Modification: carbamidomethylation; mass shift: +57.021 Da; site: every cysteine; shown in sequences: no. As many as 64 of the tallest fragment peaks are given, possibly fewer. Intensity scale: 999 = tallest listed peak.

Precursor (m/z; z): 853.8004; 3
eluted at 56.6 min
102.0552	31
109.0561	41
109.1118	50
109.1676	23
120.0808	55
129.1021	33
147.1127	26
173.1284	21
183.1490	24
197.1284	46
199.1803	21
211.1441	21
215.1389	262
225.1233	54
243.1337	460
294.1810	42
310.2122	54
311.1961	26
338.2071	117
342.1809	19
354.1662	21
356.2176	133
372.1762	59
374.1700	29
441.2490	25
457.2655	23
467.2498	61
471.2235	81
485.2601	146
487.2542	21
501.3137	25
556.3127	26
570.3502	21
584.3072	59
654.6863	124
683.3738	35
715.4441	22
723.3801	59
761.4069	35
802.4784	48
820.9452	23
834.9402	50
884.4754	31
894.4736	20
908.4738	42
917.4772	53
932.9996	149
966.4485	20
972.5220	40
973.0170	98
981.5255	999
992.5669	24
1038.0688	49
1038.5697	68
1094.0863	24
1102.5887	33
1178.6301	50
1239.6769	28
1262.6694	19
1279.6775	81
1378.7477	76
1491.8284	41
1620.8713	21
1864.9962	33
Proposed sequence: ELIELPPFEIVTGERLPANFFK (prob. 99%)
Elemental formula: C122H187N27O33
Source protein: C->U-editing enzyme APOBEC-2 (APOBEC2, Q9Y235)
Neutral mass: 2558.379 Da
Annotated peaks:
- 102.06: a1+
- 120.08: imm. F
- 129.10: y1-H2O+
- 147.11: y1+
- 183.15: internal LP-CO
- 211.14: internal LP
- 215.14: a2+
- 225.12: b2-H2O+
- 243.13: b2+
- 294.18: y2+
- 338.21: b3-H2O+
- 342.18: internal PPF
- 356.22: b3+
- 374.17: internal PFE
- 441.25: y3+
- 457.27: a4+
- 467.25: b4-H2O+
- 471.22: internal PPFE
- 485.26: b4+
- 487.25: internal PFEI
- 584.31: internal PPFEI
- 683.37: internal PPFEIV
- 723.38: y6+
- 884.48: y15++
- 933.00: y16++
- 972.52: y17-H2O++
- 973.02: y17-NH3++
- 981.53: y17++
- 992.57: y8+
- 1038.07: y18++
- 1038.57: y18++ isotope
- 1094.09: y19-NH3++
- 1102.59: y19++
- 1178.63: y10+
- 1279.68: y11+
- 1378.75: y12+
- 1491.83: y13+
- 1620.87: y14+
- 1865.00: y16+

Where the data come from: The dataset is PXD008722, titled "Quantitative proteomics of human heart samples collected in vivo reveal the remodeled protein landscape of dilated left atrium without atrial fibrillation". This one is from Homo sapiens. Sample details: material: right atrium biopsy; clinical group: mitral valve regurgitation; fraction: 5. enzyme=trypsin. Which instrument and fragmentation? Q Exactive and HCD.